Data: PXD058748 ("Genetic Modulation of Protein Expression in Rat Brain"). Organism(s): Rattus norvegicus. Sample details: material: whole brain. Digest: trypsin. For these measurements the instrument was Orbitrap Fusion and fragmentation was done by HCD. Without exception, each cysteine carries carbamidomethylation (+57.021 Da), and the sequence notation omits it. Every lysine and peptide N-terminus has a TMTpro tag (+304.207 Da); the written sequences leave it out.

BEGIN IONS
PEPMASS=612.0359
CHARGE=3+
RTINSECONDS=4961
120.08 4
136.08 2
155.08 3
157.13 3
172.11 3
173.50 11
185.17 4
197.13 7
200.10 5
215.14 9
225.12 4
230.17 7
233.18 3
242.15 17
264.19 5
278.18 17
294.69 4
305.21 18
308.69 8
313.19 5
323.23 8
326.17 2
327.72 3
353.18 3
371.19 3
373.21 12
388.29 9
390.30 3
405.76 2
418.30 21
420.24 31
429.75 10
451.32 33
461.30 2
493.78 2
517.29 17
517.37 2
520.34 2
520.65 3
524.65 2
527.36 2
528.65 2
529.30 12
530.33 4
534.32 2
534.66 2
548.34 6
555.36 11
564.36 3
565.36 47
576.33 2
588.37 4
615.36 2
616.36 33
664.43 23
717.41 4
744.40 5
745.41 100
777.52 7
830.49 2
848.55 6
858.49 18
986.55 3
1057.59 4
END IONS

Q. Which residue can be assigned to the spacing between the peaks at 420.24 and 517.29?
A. The gap comes to 97.05. The residue that fits is proline (P), residue mass 97.05.

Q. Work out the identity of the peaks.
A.
  451.32 y(1) +K
  565.36 y(2) +N
  664.43 y(3) +V
  777.52 y(4) +L
  848.55 y(5) +A
  420.24 b(1) +D
  517.29 b(2) +P
  616.36 b(3) +V
  745.41 b(4) +E
  858.49 b(5) +I
  986.55 b(6) +Q
  1057.59 b(7) +A
  548.34 y(2)-NH3
  588.37 a(3)
  717.41 a(4)
  830.49 a(5)
  172.11 internal-QA-CO
  197.13 internal-PV
  200.10 internal-QA
  242.15 internal-IQ
  313.19 internal-IQA
  326.17 internal-PVE
  353.18 internal-EIQ-H2O
  371.19 internal-EIQ
  305.21 intact tag

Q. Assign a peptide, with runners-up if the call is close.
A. DPVEIQALVNK
Est. probability: 99%

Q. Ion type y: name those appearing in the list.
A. y1, y2, y3, y4 and y5.

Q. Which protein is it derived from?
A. LYR motif containing 4 (Lyrm4, A0ABK0LUW2), residues 48 to 58.